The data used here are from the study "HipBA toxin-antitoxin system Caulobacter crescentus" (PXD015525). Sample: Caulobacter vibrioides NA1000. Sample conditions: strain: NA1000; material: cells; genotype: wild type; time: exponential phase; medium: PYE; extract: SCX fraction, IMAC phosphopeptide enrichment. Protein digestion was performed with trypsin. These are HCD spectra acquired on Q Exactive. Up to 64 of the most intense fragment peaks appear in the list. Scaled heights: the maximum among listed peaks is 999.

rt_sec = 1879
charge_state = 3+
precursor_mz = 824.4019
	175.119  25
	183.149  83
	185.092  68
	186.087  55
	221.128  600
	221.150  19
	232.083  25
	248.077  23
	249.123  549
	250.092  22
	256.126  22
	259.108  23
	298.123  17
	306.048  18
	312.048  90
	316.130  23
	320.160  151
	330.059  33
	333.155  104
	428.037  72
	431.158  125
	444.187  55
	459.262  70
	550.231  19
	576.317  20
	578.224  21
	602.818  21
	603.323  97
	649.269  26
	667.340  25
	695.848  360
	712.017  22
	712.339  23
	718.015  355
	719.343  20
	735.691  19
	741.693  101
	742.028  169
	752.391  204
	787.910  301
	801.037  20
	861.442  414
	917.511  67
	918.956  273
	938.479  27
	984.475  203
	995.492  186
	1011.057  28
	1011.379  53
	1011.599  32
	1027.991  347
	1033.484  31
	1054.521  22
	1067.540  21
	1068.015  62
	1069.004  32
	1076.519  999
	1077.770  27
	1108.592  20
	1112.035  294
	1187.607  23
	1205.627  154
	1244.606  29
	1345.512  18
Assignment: TFAPSMDFALGETADAIRETTAR
Match confidence: high
PTMs: none | Chemical formula: C106H167N29O37S | Precursor mass error: +1.6 ppm | Explained intensity: 78% | Taxon: Caulobacter vibrioides | Neutral mass: 2470.184 Da | Peptide ends: one end was not made by the enzyme | Order taken from the database: T1-F2, T13-D15, A16-A22
Annotated peaks: y1 (175.119), internal PS (185.092), a2 (221.128), b2 (249.123), internal APS (256.126), internal PSM-H2O (298.123), internal PSM (316.130), b3 (320.160), internal PSMD (431.158), y8 2+ (459.262), internal PSMDF (578.224), y11 2+ (602.818), y12 2+ (667.340), y13 2+ (695.848), y20 3+ (718.015), y21 3+ (741.693), y21 3+ isotope (742.028), y14 2+ (752.391), y15 2+ (787.910), y16 2+ (861.442), y8 (917.511), y17 2+ (918.956), y18 2+ (984.475), y19 2+ (1027.991), y20 2+ (1076.519), y21 2+ (1112.035), y11-NH3 (1187.607)